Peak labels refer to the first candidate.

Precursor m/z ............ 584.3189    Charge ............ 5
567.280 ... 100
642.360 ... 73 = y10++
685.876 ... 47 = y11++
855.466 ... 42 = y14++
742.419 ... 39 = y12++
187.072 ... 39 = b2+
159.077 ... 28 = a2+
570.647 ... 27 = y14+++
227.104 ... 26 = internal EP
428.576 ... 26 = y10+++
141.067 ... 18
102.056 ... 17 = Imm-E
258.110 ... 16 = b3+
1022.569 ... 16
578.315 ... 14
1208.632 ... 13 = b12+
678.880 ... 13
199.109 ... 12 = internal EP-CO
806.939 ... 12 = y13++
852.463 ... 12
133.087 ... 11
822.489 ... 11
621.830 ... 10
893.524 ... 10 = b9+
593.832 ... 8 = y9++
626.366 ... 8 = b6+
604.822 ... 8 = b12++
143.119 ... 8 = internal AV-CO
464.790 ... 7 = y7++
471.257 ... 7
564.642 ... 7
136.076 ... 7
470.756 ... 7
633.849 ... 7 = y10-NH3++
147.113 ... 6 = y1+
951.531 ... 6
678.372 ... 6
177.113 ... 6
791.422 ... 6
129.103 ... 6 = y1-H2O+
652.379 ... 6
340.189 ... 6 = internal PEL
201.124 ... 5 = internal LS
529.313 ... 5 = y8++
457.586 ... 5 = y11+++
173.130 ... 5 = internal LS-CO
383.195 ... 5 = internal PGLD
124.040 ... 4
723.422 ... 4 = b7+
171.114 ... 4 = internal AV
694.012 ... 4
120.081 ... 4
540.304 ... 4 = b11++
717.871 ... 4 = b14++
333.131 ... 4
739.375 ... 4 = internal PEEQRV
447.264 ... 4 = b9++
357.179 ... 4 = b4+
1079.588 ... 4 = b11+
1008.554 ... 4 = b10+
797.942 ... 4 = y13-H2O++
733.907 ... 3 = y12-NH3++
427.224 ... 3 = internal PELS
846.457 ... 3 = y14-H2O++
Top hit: GEAVLRPGLDAEPELSPEEQRVLERK
ID confidence: 99%
Mods: none
Chemical formula: C125H209N37O43
Theoretical neutral mass: 2916.5305 Da
Precursor mass error: +9.5 ppm
Backbone bonds with an ion: 17 of 25
Source protein: Protein cholesin (CHLSN, Q9BRJ6)
Precursor neutral mass: 2916.558 Da
Residues the ladder does not order: G1-E2, L5-R6, G8-L9, Q20-R25

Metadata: The biological material was derived from Homo sapiens. Conditions of this sample: method: Q Exactive, LC-MS/MS. The digestion used trypsin. The data were collected using HCD fragmentation.